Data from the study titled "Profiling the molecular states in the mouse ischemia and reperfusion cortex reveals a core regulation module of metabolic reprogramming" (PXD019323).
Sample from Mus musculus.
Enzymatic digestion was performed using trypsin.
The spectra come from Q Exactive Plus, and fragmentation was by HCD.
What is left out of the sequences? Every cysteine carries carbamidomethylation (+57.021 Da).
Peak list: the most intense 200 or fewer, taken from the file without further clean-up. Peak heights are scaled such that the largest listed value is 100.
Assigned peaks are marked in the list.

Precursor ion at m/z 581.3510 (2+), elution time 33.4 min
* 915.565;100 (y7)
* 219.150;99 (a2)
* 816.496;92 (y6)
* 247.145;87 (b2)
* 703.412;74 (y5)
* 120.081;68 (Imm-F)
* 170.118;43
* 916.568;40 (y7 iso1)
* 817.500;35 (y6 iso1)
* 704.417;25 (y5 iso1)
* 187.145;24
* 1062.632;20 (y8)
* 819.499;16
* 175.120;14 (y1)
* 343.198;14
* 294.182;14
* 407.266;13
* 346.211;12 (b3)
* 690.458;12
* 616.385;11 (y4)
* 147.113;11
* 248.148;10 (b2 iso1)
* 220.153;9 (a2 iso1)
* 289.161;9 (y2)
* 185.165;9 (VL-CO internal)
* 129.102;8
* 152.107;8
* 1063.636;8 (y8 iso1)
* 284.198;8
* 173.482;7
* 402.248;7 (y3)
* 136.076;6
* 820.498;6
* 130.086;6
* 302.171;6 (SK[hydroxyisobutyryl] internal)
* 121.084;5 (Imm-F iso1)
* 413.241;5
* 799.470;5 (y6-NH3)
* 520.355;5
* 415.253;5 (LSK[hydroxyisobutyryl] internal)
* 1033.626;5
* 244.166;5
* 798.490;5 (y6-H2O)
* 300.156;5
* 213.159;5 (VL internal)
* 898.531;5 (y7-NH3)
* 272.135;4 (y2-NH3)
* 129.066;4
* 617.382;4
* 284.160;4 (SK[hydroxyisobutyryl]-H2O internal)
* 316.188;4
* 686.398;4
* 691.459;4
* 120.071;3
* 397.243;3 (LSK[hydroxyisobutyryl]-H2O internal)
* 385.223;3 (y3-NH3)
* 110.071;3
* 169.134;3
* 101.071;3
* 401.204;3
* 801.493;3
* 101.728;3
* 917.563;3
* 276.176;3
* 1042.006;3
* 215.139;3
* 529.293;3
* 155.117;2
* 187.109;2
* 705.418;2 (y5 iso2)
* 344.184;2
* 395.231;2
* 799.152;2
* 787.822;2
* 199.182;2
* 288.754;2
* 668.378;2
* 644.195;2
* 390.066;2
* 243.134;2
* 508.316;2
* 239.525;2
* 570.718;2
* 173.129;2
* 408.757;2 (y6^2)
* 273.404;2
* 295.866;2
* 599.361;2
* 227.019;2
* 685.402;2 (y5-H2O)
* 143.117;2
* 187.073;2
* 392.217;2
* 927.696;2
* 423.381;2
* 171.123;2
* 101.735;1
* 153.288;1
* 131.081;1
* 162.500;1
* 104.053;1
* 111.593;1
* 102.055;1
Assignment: VFVLSK[hydroxyisobutyryl]LNR [90%]
Elemental formula: C54H92N14O14
Monoisotopic mass: 1160.6917 Da
Intensity explained: 70%
Bonds covered: 8 of 8